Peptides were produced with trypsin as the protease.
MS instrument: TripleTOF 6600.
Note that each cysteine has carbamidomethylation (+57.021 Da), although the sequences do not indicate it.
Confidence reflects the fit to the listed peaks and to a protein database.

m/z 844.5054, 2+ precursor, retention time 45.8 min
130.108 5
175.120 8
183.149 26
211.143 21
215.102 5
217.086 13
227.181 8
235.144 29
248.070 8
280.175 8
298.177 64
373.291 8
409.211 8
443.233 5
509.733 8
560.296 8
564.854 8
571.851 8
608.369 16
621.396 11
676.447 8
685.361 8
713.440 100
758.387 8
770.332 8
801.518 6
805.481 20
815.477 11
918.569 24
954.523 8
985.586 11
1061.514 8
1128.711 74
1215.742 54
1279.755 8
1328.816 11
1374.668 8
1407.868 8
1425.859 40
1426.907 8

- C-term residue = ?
  K, lysine.

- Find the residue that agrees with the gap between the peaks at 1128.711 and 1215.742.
  A gap of 87.031 fits serine (S), residue mass 87.032.

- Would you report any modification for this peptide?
  Modifications to report: none.

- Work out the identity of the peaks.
  183.149 [int(PL-CO)], 211.143 [int(PL)], 235.144 [a2], 298.177 [int(PLS)], 564.854 [y10^2+], 608.369 [y11^2+], 621.396 [int(PLSPIL)], 676.447 [y6], 713.440 [y13^2+], 805.481 [y7], 918.569 [y8], 1128.711 [y10], 1215.742 [y11], 1328.816 [y12], 1407.868 [y13-H2O], 1425.859 [y13]

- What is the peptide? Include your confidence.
  YVPLSPILEGFVILK
Assignment confidence: high
Runners-up: none found

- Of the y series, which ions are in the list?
  y6, y7, y8, y10, y11, y12 and y13.

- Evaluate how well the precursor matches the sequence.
  m/z (calc) = 844.5053; error = +0.1 ppm.

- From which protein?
  26S proteasome non-ATPase regulatory subunit 2 homolog (CEY00_Acc26095, A0A2R6PRE8), residues 869 to 883; it is shared, with other genes numbering 1.

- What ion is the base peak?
  That's y13^2+ at m/z 713.440, in other words the last 13 residues (PLSPILEGFVILK), charge 2+.